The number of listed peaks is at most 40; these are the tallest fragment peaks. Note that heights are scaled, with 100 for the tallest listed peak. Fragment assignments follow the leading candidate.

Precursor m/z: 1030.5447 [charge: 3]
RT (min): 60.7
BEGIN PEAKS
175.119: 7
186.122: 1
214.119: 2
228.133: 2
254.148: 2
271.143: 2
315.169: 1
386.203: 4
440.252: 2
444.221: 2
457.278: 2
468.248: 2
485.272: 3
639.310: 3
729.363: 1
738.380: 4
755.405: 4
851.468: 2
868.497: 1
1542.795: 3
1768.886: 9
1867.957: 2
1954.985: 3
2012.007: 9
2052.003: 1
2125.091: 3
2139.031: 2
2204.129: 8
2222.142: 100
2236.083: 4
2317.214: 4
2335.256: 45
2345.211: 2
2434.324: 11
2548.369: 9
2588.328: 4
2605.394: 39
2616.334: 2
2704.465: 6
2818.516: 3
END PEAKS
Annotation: 175.12 (y1), 444.22 (y4), 729.36 (y6), 1542.80 (y14), 1768.89 (y16), 1867.96 (y17), 1954.99 (y18), 2012.01 (y19), 2125.09 (y20), 2222.14 (y21), 2335.26 (y22), 2434.32 (y23), 2548.37 (y24), 2605.39 (y25), 2704.47 (y26), 2818.52 (y27), 386.20 (b4), 485.27 (b5), 755.41 (b8), 868.50 (b9), 2204.13 (y21-18), 2317.21 (y22-18), 2588.33 (y25-17), 254.15 (b3-18), 468.25 (b5-17), 639.31 (b7-17), 738.38 (b8-17), 851.47 (b9-17), 457.28 (a5), 214.12 (NV internal), 228.13 (LN internal), 271.14 (NVG internal), 315.17 (SLN internal)
Proposed sequence: ASLNVGNVLPLGSVPEGTIISNVEERPGDR - very high, 99%
PTMs: none
Formula: C132H221N39O46
Calculated monoisotopic mass: 3088.6153 Da
Backbone bonds with an ion: 16 of 29

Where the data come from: The peptides result from digestion with trypsin.